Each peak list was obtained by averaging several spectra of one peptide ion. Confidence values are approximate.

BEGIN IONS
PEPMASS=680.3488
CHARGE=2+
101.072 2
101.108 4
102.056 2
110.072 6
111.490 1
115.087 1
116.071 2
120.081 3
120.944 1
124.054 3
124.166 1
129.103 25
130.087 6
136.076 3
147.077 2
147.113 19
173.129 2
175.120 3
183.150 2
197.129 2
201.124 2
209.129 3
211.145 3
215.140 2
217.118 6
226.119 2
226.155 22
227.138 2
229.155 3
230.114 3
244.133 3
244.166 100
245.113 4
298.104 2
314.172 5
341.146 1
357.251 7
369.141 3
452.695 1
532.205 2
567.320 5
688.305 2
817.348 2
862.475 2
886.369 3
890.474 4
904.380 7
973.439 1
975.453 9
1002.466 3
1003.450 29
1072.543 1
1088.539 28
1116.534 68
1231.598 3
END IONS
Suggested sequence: Q[Gln->pyro-Glu]DAAYRESVLPK - confident
Cleavages seen: 10 of 11 | Source protein: Transketolase 1 (tktA, P27302)
Matched peaks:
244.166: y(2)
1116.534: b(10)
1003.450: b(9)
1088.539: a(10)
129.103: y(1)-H2O
226.155: y(2)-H2O
147.113: y(1)
975.453: a(9)
357.251: y(3)
904.380: b(8)
130.087: y(1)-NH3
567.320: y(10)++
101.108: K immonium
369.141: b(4)
136.076: Y immonium
886.369: b(8)-H2O
211.145: internal LP
183.150: internal LP-CO
817.348: b(7)
298.104: b(3)
227.138: y(2)-NH3
532.205: b(5)
688.305: b(6)
102.056: E immonium
341.146: a(4)
452.695: b(8)++

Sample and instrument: The sample analysed here came from Escherichia coli. Fragmentation | HCD.